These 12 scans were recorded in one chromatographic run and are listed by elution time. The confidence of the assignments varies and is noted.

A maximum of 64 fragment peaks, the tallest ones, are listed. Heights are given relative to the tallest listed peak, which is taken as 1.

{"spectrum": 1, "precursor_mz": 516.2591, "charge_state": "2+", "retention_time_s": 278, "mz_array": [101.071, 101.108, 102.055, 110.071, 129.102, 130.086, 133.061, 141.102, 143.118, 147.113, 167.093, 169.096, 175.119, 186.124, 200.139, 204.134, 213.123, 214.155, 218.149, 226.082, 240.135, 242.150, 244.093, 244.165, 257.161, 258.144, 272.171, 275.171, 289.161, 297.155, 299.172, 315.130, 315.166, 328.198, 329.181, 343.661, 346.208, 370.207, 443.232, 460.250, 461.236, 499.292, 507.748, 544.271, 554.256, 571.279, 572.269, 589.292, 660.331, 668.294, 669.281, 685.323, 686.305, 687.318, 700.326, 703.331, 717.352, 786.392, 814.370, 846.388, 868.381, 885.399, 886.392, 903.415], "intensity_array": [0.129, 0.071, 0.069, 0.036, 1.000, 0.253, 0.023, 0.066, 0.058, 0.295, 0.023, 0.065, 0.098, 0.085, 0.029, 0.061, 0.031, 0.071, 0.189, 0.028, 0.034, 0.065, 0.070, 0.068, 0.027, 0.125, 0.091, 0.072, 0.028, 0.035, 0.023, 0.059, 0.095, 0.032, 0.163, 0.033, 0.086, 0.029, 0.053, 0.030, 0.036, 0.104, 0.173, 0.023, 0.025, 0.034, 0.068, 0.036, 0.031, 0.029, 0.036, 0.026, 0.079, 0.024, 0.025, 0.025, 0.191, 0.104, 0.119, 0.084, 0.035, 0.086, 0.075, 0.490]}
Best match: KGEGAQN[Deamidated]QAK
Certainty: confident, 98%
Other contenders: none
Intensity explained: 75%
Backbone bonds with an ion: 9 of 9
Precursor neutral mass: 1030.504 Da
Stretches of unproven order: none
Fragment ions:
* 129.10 = y1-H2O+
* 903.42 = y9+
* 147.11 = y1+
* 130.09 = y1-NH3+
* 717.35 = y7+
* 218.15 = y2+
* 507.75 = prec-NH3++
* 329.18 = y3-NH3+
* 101.07 = imm(Q)
* 814.37 = b8+
* 315.17 = b3+
* 885.40 = b9+
* 346.21 = y3+
* 186.12 = b2+
* 846.39 = y8+
* 686.31 = b7+
* 886.39 = y9-NH3+
* 101.11 = a1+
* 244.09 = int. QN[Deamidated]
* 102.06 = imm(E)
* 572.27 = y5-NH3+
* 169.10 = b2-NH3+
* 315.13 = int. AQN[Deamidated]
* 669.28 = b7-NH3+
* 461.24 = y4+
* 589.29 = y5+
* 868.38 = b9-NH3+
* 297.16 = b3-H2O+
* 571.28 = b6+
* 343.66 = b7++
* 328.20 = y3-H2O+
* 660.33 = y6+
* 668.29 = b7-H2O+
* 200.14 = y2-H2O+
* 700.33 = y7-NH3+
* 554.26 = b6-NH3+

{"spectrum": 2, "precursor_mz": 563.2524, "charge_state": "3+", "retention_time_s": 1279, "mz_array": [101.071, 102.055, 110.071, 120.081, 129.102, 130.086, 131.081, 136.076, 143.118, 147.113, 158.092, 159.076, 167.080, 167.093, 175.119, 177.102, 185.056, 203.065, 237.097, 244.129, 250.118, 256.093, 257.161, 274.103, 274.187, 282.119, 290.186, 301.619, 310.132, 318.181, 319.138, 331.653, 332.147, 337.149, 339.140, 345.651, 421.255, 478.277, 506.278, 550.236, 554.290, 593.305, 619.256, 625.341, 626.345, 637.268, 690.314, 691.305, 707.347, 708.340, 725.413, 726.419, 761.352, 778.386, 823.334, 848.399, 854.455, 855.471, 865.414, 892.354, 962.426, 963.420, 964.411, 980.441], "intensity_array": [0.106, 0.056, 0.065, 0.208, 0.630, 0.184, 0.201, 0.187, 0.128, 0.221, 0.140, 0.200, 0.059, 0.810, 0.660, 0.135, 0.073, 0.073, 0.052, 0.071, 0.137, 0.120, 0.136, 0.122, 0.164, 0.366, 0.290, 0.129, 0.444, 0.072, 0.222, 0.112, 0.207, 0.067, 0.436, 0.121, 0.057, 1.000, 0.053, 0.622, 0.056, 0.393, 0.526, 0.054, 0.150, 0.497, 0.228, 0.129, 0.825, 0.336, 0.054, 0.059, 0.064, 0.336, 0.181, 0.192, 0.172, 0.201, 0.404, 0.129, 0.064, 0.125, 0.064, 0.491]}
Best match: [Carbamidomethyl]-HSGPNSADSANDGFVR
Certainty: tentative, 55%
Other contenders: H[Carbamidomethyl]SGPNSADSANDGFVR (doubtful, 20%)
Precursor neutral mass: 1686.735 Da
Fragment ions, assuming the first:
* 478.28 = y4+
* 707.35 = y6+
* 167.09 = a1+
* 175.12 = y1+
* 550.24 = b5+
* 619.26 = b6-H2O+
* 637.27 = b6+
* 980.44 = y9+
* 310.13 = b6-H2O++
* 339.14 = b3+
* 865.41 = y8+
* 593.31 = y5+
* 282.12 = b2+
* 778.39 = y7+
* 690.31 = y6-NH3+
* 319.14 = b6++
* 120.08 = imm(F)
* 131.08 = int. SA-CO
* 159.08 = int. SA
* 823.33 = b8+
* 274.19 = y2+
* 158.09 = y1-NH3+
* 257.16 = y2-NH3+
* 892.35 = b9-H2O+
* 963.42 = y9-NH3+
* 274.10 = int. SAD
* 345.65 = b7-H2O++
* 256.09 = int. SAD-H2O
* 185.06 = int. DS-H2O
* 203.07 = int. DS
* 110.07 = imm(H)
* 962.43 = y9-H2O+
* 761.35 = y7-NH3+
* 421.26 = y3+

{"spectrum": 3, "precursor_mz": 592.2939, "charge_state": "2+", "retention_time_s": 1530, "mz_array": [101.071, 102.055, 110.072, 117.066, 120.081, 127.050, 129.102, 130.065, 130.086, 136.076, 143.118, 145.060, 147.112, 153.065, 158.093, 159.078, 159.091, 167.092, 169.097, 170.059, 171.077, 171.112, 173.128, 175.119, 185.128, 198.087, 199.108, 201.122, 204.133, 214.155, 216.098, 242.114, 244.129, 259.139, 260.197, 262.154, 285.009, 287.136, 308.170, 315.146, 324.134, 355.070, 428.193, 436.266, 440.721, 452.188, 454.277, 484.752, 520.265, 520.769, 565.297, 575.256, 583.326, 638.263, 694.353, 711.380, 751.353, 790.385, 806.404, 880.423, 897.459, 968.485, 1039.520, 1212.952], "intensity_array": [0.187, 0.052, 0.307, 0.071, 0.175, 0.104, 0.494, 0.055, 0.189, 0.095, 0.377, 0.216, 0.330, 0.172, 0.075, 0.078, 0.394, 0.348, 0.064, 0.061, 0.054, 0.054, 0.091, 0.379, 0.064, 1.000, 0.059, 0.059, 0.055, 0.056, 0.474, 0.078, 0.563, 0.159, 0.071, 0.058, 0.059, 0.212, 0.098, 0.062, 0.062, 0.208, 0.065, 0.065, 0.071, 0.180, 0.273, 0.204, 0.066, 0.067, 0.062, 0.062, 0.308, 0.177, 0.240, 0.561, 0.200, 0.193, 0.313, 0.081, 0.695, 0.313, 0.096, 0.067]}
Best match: GSAAWQEH[Carbamidomethyl]LK
Certainty: leaning, 75%
Other contenders: none
Precursor neutral mass: 1182.573 Da
Fragment ions:
* 198.09 = b3-H2O+
* 897.46 = y6+
* 711.38 = y5+
* 129.10 = y1-H2O+
* 216.10 = b3+
* 159.09 = imm(W)
* 147.11 = y1+
* 968.49 = y7+
* 583.33 = y4+
* 110.07 = imm(H)
* 454.28 = y3+
* 694.35 = y5-NH3+
* 145.06 = b2+
* 287.14 = b4+
* 484.75 = y7++
* 130.09 = y1-NH3+
* 101.07 = imm(Q)
* 452.19 = int. QEH[Carbamidomethyl]
* 638.26 = int. WQEH[Carbamidomethyl]
* 259.14 = a4+
* 127.05 = b2-H2O+
* 308.17 = int. H[Carbamidomethyl]L
* 1039.52 = y8+
* 880.42 = y6-NH3+
* 159.08 = int. SA
* 260.20 = y2+
* 117.07 = a2+
* 440.72 = y6-NH3++
* 520.77 = y8++ isotope
* 520.27 = y8++
* 436.27 = y3-H2O+
* 315.15 = int. WQ
* 102.06 = imm(E)

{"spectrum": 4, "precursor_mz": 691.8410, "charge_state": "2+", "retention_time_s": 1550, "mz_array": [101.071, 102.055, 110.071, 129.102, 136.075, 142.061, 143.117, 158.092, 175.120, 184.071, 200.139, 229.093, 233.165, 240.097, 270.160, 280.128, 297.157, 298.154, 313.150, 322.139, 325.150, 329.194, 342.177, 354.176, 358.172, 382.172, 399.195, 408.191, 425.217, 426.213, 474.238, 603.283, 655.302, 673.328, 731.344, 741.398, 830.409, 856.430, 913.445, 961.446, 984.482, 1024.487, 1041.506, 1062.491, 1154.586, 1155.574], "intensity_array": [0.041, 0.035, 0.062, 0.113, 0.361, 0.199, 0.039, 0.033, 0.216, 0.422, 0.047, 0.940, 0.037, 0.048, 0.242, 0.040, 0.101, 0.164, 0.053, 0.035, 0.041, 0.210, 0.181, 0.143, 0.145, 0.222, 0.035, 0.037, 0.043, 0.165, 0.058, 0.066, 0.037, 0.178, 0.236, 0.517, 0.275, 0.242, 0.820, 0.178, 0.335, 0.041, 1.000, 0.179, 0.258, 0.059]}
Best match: [Carbamidomethyl]-GGGLGQGVQGDAGPR
Certainty: doubtful, 30%
Other contenders: none
Precursor neutral mass: 1381.667 Da
Fragment ions:
* 1041.51 = y11+
* 229.09 = b3+
* 984.48 = y10+
* 1154.59 = y12+
* 856.43 = y9+
* 175.12 = y1+
* 329.19 = y3+
* 342.18 = b4+
* 1024.49 = y11-NH3+
* 101.07 = imm(Q)
* 399.20 = b5+
* 158.09 = y1-NH3+

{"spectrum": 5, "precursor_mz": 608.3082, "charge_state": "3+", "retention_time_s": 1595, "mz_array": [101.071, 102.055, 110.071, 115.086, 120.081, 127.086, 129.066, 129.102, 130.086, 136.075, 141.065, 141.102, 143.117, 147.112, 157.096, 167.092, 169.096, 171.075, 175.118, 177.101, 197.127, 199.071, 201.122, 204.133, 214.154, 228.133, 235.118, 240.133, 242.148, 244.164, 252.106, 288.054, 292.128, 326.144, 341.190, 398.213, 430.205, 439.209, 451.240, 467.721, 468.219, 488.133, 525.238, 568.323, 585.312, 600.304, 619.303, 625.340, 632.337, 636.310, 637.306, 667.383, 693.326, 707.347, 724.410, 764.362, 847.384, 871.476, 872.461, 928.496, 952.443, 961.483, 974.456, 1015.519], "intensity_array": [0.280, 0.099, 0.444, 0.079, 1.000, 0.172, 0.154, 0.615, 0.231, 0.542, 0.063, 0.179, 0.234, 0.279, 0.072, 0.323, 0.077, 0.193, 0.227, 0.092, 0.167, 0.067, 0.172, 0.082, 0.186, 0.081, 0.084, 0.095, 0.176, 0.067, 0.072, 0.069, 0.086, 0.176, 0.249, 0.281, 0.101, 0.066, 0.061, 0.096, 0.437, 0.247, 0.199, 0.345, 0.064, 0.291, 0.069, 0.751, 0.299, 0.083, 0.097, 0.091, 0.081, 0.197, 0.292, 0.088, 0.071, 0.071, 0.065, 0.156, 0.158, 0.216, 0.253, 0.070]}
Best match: TSHAAPAATSGFVGAVGH[Carbamidomethyl]K
Certainty: leaning, 75%
Other contenders: none
Precursor neutral mass: 1821.903 Da
Fragment ions:
* 120.08 = imm(F)
* 625.34 = y6+
* 129.10 = y1-H2O+
* 110.07 = imm(H)
* 468.22 = b5+
* 568.32 = y5+
* 724.41 = y7+
* 398.21 = y3+
* 101.07 = int. GA-CO
* 147.11 = y1+
* 341.19 = y2+
* 130.09 = y1-NH3+
* 707.35 = b8+
* 171.08 = b2-H2O+
* 141.10 = int. AP-CO
* 326.14 = b3+
* 952.44 = b11+
* 928.50 = y9+
* 129.07 = int. GA
* 467.72 = b11-H2O++
* 240.13 = int. AAP
* 292.13 = int. SGF
* 636.31 = b7+
* 228.13 = int. VGA
* 169.10 = int. AP
* 252.11 = int. GH[Carbamidomethyl]
* 157.10 = int. VG
* 871.48 = y8+
* 1015.52 = y10+
* 619.30 = b14-H2O++
* 439.21 = b10-H2O++
* 585.31 = y12-H2O++

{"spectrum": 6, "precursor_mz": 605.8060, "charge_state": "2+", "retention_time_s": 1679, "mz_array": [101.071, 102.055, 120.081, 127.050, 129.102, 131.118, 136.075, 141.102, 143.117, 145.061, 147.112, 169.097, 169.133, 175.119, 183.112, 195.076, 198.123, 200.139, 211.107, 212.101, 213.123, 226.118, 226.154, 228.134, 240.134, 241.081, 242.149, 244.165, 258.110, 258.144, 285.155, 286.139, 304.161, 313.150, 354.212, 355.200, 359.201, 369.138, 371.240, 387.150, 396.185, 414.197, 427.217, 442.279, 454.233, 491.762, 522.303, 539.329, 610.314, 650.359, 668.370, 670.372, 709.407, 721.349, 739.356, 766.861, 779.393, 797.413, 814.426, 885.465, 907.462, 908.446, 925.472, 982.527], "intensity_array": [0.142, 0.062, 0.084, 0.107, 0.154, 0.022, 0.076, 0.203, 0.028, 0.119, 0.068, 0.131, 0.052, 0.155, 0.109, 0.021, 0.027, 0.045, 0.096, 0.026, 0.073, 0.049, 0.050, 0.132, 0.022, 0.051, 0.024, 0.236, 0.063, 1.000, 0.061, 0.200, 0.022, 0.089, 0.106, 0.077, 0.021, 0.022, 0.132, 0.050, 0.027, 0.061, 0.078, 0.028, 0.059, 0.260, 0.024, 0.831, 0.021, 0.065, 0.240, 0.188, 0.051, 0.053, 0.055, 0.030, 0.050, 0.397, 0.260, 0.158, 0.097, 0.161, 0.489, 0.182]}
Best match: [Carbamidomethyl]-DLQEEPAPVR
Certainty: leaning, 65%
Other contenders: none
Precursor neutral mass: 1209.597 Da
Fragment ions:
* 258.14 = a2+
* 539.33 = y5+
* 925.47 = y8+
* 797.41 = y7+
* 668.37 = y6+
* 141.10 = int. PA-CO
* 286.14 = b2+
* 908.45 = y8-NH3+
* 175.12 = y1+
* 101.07 = imm(Q)
* 371.24 = y3+
* 169.10 = int. PA
* 145.06 = a1+
* 354.21 = y3-NH3+
* 907.46 = y8-H2O+
* 650.36 = y6-H2O+
* 258.11 = int. QE
* 102.06 = imm(E)
* 414.20 = b3+
* 454.23 = y8-H2O++
* 387.15 = int. QEE
* 442.28 = y4+
* 396.19 = b3-H2O+
* 522.30 = y5-NH3+
* 242.15 = int. LQ
* 369.14 = int. QEE-H2O

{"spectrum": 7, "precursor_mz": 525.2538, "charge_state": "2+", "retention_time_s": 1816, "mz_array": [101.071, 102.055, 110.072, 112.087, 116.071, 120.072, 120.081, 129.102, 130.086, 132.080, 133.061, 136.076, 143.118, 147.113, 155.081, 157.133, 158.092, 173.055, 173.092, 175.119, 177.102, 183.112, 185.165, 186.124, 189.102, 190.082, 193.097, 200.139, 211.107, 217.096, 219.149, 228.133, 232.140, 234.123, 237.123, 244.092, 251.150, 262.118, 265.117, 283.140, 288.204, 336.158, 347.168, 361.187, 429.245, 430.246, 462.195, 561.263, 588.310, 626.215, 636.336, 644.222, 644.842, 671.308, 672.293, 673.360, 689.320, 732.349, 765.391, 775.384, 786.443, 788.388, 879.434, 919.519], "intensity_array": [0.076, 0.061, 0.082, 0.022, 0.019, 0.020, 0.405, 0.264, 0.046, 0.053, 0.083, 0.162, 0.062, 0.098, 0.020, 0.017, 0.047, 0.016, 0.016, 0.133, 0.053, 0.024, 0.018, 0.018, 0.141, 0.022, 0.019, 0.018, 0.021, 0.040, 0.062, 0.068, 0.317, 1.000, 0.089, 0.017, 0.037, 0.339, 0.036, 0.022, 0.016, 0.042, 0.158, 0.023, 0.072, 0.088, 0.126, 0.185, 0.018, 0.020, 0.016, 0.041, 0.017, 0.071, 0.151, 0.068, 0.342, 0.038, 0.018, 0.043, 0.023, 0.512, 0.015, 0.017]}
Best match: [Carbamidomethyl]-GFVQVDDGR
Certainty: leaning, 65%
Other contenders: none
Precursor neutral mass: 1048.493 Da
Fragment ions:
* 234.12 = a2+
* 788.39 = y7+
* 120.08 = imm(F)
* 689.32 = y6+
* 262.12 = b2+
* 232.14 = y2+
* 561.26 = y5+
* 347.17 = y3+
* 672.29 = y6-NH3+
* 175.12 = y1+
* 462.20 = y4+
* 101.07 = imm(Q)
* 671.31 = y6-H2O+
* 228.13 = int. VQ
* 158.09 = y1-NH3+
* 336.16 = y6-H2O++
* 361.19 = b3+
* 112.09 = imm(R-NH3)
* 200.14 = int. VQ-CO
* 588.31 = b5+
* 173.06 = int. DG

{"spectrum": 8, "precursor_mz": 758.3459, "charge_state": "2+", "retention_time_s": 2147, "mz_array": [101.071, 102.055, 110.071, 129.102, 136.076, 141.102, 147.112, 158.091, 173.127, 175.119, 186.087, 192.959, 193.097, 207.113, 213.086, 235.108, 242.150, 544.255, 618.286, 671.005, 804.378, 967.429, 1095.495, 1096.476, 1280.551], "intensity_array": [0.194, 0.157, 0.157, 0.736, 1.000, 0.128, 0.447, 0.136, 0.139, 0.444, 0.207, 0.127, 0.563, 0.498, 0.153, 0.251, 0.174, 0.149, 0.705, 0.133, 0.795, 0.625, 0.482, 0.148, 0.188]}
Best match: AYGQQYWGQSGNR via the M+1 peak
Certainty: confident, 99%
Other contenders: none
Intensity explained: 65%
Backbone bonds with an ion: 6 of 12
Precursor neutral mass: 1514.677 Da (M+1 peak)
Stretches of unproven order: A1-Y2, G3-Q4, G8-N12
Fragment ions:
* 136.08 = imm(Y)
* 804.38 = y7+
* 618.29 = y6+
* 967.43 = y8+
* 207.11 = a2+
* 1095.50 = y9+
* 175.12 = y1+
* 235.11 = b2+
* 186.09 = int. GQ
* 101.07 = imm(Q)
* 1280.55 = y11+
* 544.26 = y5-NH3+
* 158.09 = y1-NH3+

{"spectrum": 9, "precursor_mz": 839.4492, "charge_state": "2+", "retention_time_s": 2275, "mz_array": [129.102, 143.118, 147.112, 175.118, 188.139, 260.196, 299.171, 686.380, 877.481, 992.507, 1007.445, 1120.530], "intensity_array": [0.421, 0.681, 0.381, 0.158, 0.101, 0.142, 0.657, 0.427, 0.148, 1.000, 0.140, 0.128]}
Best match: [Carbamidomethyl]-IQIPRPDDPSNQIK
Certainty: tentative, 40%
Other contenders: none
Precursor neutral mass: 1676.884 Da
Fragment ions:
* 992.51 = b8+
* 143.12 = a1+
* 299.17 = b2+
* 686.38 = y6+
* 129.10 = y1-H2O+
* 147.11 = y1+
* 877.48 = b7+
* 260.20 = y2+

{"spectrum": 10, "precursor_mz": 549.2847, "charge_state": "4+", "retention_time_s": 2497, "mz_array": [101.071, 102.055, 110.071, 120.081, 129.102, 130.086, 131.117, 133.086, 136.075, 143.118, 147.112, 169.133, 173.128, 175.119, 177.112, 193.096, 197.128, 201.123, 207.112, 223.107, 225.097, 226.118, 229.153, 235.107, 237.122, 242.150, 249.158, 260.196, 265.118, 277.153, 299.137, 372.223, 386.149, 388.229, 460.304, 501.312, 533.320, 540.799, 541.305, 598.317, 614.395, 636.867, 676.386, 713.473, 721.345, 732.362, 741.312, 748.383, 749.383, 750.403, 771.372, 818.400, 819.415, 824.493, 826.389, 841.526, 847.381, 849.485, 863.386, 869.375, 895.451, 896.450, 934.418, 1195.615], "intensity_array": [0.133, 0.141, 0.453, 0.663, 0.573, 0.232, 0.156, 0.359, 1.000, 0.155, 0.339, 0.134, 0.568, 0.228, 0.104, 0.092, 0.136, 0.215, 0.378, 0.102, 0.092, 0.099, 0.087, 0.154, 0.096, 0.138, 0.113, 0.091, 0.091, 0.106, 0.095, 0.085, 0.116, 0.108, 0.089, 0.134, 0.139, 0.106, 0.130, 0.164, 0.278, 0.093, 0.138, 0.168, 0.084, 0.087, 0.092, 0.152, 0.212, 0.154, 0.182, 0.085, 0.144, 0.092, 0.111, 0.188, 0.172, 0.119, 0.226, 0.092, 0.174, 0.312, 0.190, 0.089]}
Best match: IQEYSHLQPGDHLTDVTLK
Certainty: fairly confident, 90%
Other contenders: none
Intensity explained: 30%
Backbone bonds with an ion: 5 of 18
Precursor neutral mass: 2193.110 Da
Stretches of unproven order: I1-Q2, E3-Q8, P9-L13, T14-T17
Fragment ions:
* 136.08 = imm(Y)
* 129.10 = y1-H2O+
* 110.07 = imm(H)
* 147.11 = y1+
* 130.09 = y1-NH3+
* 598.32 = y11++
* 102.06 = imm(E)
* 676.39 = y6+
* 242.15 = b2+
* 101.07 = imm(Q)
* 741.31 = b6-NH3+
* 260.20 = y2+
* 1195.62 = y11+

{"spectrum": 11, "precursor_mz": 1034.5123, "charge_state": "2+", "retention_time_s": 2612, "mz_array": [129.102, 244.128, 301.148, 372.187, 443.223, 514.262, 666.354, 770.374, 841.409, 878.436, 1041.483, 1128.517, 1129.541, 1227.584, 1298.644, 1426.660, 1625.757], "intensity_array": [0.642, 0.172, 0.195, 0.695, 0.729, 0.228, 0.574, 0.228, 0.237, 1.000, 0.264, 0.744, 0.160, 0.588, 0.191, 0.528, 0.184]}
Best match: [Carbamidomethyl]-VSGAAAQQAVSYPDNLTYR
Certainty: leaning, 75%
Other contenders: none
Precursor neutral mass: 2067.010 Da
Fragment ions:
* 878.44 = y7+
* 1128.52 = y9+
* 443.22 = b5+
* 372.19 = b4+
* 129.10 = a1+
* 1227.58 = y10+
* 666.35 = y5+
* 1041.48 = y8+
* 841.41 = b9+
* 514.26 = b6+
* 770.37 = b8+
* 301.15 = b3+
* 1298.64 = y11+
* 244.13 = b2+

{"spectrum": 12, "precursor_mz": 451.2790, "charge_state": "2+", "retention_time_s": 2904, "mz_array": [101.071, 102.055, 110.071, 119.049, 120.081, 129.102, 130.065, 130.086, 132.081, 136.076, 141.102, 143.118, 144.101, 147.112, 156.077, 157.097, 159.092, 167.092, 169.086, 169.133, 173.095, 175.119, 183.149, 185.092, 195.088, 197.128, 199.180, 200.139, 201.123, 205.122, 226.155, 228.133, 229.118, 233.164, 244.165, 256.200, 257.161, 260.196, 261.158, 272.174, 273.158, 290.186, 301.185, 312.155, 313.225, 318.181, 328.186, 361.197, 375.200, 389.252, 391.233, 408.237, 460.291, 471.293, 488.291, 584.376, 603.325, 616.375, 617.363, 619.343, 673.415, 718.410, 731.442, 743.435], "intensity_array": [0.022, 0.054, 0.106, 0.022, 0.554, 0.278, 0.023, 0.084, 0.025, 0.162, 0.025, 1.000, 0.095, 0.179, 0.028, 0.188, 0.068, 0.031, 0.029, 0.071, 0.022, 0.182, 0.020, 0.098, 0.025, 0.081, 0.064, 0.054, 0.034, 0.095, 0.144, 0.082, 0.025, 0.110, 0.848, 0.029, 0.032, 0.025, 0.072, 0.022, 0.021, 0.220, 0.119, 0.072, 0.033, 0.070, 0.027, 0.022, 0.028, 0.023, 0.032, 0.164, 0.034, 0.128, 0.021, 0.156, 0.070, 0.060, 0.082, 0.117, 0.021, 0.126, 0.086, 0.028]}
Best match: [Carbamidomethyl]-LFIGGIPK
Certainty: fairly confident, 90%
Other contenders: none
Intensity explained: 60%
Backbone bonds with an ion: 6 of 7
Precursor neutral mass: 900.543 Da
Stretches of unproven order: G5-I6
Fragment ions:
* 143.12 = a1+
* 244.17 = y2+
* 120.08 = imm(F)
* 129.10 = y1-H2O+
* 290.19 = a2+
* 147.11 = y1+
* 584.38 = y6+
* 226.16 = y2-H2O+
* 471.29 = y5+
* 233.16 = int. FI-CO
* 731.44 = y7+
* 130.09 = y1-NH3+
* 228.13 = int. IGG
* 261.16 = int. FI
* 318.18 = b2+
* 460.29 = a4+
* 375.20 = int. FIGG
* 488.29 = b4+

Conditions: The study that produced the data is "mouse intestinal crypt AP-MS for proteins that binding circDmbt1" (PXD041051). Taxon: Mus musculus. Sample conditions: material: intestinal crypt protein extract; treatment: circDmbt1 RNA probe pull-down; extract: biotin RNA probe pull-down eluate. Proteolytic enzyme: trypsin. The instrument in this experiment was Q Exactive; ions were fragmented by HCD.